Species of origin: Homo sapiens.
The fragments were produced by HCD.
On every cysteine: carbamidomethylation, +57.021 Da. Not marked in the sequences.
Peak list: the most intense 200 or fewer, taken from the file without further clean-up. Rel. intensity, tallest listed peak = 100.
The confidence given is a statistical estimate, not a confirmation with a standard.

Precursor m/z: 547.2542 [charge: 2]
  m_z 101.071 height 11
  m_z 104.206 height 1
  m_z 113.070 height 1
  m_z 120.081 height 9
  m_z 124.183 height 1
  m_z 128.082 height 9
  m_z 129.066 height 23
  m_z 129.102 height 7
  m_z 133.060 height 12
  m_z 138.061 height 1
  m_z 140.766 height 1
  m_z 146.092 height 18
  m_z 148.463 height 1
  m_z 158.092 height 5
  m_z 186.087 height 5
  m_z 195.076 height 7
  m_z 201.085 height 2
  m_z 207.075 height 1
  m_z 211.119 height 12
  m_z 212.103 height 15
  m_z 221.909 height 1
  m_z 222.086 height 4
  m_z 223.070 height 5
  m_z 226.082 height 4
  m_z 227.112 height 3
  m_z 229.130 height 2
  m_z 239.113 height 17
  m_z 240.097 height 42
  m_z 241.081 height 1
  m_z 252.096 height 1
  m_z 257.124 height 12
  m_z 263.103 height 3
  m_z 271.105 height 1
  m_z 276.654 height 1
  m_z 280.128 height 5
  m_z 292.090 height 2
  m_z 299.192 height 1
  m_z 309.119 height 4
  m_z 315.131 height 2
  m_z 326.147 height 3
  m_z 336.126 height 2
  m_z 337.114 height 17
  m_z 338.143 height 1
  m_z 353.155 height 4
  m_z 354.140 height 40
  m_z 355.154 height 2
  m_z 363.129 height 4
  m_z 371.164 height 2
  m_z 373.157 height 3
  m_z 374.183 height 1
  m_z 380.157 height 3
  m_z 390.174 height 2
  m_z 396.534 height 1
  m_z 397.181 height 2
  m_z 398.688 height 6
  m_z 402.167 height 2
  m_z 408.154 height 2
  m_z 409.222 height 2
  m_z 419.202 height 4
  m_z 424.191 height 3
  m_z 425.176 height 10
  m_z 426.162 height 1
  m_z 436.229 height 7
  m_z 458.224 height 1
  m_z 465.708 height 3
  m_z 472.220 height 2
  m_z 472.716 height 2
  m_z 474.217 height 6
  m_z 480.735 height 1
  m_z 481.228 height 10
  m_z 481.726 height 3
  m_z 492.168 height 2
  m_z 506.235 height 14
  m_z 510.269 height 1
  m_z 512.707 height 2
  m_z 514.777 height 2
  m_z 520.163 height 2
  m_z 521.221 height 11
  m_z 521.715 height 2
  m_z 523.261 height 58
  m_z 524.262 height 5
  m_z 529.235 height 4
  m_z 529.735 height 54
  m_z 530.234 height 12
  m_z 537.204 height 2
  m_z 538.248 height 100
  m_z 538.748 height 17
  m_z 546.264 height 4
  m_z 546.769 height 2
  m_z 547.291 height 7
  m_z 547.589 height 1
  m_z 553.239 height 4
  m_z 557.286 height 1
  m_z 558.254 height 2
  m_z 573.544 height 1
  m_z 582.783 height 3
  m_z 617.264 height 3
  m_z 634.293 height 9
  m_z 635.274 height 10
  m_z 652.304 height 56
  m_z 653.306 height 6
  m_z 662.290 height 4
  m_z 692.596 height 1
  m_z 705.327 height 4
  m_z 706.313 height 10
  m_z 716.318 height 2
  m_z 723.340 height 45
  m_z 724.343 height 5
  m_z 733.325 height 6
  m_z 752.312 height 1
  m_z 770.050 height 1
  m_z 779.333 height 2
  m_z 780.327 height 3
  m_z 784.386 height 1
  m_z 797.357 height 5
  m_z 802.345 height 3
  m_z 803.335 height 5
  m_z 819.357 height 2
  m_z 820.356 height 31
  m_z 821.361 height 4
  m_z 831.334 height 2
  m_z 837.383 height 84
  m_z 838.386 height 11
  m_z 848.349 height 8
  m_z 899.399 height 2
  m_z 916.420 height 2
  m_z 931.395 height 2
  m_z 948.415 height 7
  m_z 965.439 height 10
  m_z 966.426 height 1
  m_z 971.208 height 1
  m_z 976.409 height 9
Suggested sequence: QQNAESRFN
Estimated probability: 99%
Modified residues: none | Elemental formula: C44H68N16O17 | Explained intensity: 66% | Cleavages seen: 8 of 8 | Species: Homo sapiens
Explained peaks: a1+ 101.07 | Imm-F 120.08 | y1+ 133.06 | NA-CO internal 158.09 | NA internal 186.09 | AE internal 201.09 | a2+ 229.13 | b2-H2O+ 239.11 | b2-NH3+ 240.10 | b2+ 257.12 | y2-NH3+ 263.10 | y2+ 280.13 | NAE internal 315.13 | b3-H2O+ 353.16 | b3-NH3+ 354.14 | b3+ 371.16 | b7-H2O++ 398.69 | b4-H2O+ 424.19 | b4-NH3+ 425.18 | y3+ 436.23 | b8-H2O++ 472.22 | b8-NH3++ 472.72 | y8-H2O++ 474.22 | b8++ 481.23 | b8++ iso1 481.73 | y4-NH3+ 506.24 | y4+ 523.26 | y4+ iso1 524.26 | parent-H2O++ 538.25 | parent-H2O++ iso1 538.75 | b5-H2O+ 553.24 | y5-H2O+ 634.29 | y5-NH3+ 635.27 | y5+ 652.30 | y5+ iso1 653.31 | y6-H2O+ 705.33 | y6-NH3+ 706.31 | y6+ 723.34 | y6+ iso1 724.34 | b7-NH3+ 797.36 | y7-NH3+ 820.36 | y7-NH3+ iso1 821.36 | y7+ 837.38 | y7+ iso1 838.39 | y8-NH3+ 948.42 | y8+ 965.44